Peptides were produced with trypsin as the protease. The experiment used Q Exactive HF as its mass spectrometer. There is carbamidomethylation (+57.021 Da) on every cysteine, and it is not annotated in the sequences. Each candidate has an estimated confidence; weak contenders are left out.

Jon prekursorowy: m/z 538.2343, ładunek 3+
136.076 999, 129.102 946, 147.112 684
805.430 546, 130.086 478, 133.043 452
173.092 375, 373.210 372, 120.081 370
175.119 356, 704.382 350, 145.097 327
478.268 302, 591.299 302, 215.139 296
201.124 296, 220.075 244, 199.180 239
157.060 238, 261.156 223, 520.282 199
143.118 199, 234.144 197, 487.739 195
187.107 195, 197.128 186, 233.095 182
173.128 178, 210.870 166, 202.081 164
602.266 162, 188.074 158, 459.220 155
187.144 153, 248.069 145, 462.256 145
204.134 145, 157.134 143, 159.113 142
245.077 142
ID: CSNNYGPYHFPEK, very high, 99%
Modified residues: only the fixed ones | Calculated monoisotopic mass: 1611.6776 Da | Intensity explained: 45% | Observed mass: 1611.681 Da
Fragment assignments:
| m/z | ion |
|---|---|
| 147.112 | y1 |
| 373.210 | y3 |
| 187.107 | y3++ |
| 520.282 | y4 |
| 487.739 | y8++ |
| 248.069 | b2 |
| 129.102 | y1-H2O |
| 130.086 | y1-NH3 |
| 133.043 | a1 |
| 220.075 | a2 |
| 120.081 | imm(F) |
| 136.076 | imm(Y) |